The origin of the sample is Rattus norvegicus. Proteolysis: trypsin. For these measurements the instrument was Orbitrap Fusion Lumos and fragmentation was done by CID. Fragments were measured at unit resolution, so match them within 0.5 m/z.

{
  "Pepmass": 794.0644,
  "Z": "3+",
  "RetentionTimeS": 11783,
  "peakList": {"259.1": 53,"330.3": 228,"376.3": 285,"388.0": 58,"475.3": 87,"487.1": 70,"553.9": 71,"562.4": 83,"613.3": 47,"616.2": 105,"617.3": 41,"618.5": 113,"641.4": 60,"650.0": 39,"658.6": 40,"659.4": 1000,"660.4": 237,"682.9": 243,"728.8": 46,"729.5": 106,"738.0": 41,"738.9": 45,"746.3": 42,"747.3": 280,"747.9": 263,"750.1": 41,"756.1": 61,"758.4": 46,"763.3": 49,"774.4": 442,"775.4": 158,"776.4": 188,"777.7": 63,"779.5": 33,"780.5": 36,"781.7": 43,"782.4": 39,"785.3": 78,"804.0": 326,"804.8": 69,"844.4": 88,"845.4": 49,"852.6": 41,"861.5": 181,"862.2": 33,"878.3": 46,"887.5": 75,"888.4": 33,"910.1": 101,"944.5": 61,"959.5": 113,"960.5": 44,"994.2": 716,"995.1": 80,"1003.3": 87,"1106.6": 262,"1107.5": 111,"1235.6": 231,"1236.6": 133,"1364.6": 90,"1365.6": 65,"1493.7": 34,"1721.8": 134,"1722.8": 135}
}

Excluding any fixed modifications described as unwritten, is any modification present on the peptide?
Yes, this peptide carries a TMT 6/10/11-plex tag on the N-terminus and a TMT 6/10/11-plex tag on K16.

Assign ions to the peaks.
659.4 y4; 994.2 b15-H2O++; 774.4 y5; 804.0 b11++; 376.3 y1; 747.3 b10++; 1106.6 b7; 682.9 b9++; 660.4 y4 isotope; 1235.6 b8; 330.3 y4++; 861.5 b12++; 775.4 y5 isotope; 1722.8 b12 isotope; 1721.8 b12; 1236.6 b8 isotope; 959.5 b6; 618.5 b8++; 1107.5 b7 isotope; 729.5 b4; 616.2 b3; 910.1 b13++; 1364.6 b9; 844.4 b5; 475.3 y2; 562.4 y3; 887.5 y6; 1365.6 b9 isotope; 944.5 b14-H2O++; 641.4 y4-H2O; 388.0 y5++; 845.4 b5 isotope; 960.5 b6 isotope; 617.3 b3 isotope; 852.6 b12-H2O++; 1493.7 b10; 888.4 y6 isotope

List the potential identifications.
[TMT6plex]-EQELDDFEEELDPSVK[TMT6plex]
Assignment confidence: 0.99

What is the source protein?
ATP-binding cassette, subfamily A (ABC1), member 8a (Abca8a, D3ZCF8), residues 1600 to 1615; it is shared, with other genes numbering 1.

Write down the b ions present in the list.
b3, b4, b5, b6, b7, b8, b9, b10, b11, b12 and b13.